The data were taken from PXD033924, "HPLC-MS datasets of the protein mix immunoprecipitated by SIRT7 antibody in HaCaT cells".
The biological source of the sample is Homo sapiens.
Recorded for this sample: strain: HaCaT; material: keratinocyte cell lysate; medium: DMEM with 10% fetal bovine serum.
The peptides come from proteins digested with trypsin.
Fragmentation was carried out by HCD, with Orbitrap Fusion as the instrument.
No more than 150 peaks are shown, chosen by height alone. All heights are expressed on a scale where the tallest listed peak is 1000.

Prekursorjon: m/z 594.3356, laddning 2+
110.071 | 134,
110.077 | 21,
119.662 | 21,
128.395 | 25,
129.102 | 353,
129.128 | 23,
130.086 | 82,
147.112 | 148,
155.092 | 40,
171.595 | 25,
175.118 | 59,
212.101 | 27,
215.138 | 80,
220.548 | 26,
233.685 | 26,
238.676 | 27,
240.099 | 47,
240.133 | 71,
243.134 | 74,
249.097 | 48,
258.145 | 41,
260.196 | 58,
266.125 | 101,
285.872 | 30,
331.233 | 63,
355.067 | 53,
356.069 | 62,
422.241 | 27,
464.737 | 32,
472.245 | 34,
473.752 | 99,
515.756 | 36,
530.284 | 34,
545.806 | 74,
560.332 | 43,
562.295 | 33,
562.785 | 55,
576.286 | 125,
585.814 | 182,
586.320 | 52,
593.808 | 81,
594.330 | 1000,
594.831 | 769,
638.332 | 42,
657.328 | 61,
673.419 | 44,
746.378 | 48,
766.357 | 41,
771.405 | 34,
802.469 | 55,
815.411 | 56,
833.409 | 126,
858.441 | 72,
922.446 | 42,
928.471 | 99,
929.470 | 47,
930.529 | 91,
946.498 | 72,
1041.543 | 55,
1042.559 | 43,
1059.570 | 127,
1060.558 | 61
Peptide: KEQELTQAIK (99%)
Formula: C51H90N14O18 | Calculated mass: 1186.6558 Da | Error: +0.8 ppm | Bonds covered: 8 of 9 | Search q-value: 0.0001 | Protein: ESF1 homolog (ESF1, Q9H501) | Species: Homo sapiens | Neutral mass: 1186.657 Da | Order not fixed by the main ion series: T6-Q7
Explained peaks:
  129.10 y1-H2O
  130.09 y1-NH3
  147.11 y1
  240.13 b2-H2O
  258.15 b2
  260.20 y2
  331.23 y3
  464.74 b8 2+
  530.28 y9 2+
  560.33 y5
  585.81 parent-NH3 2+
  586.32 parent-NH3 2+ isotope
  594.33 parent 2+
  594.83 parent 2+ isotope
  673.42 y6
  802.47 y7
  928.47 b8
  929.47 b8 isotope
  930.53 y8
  1041.54 b9
  1042.56 y9-NH3
  1059.57 y9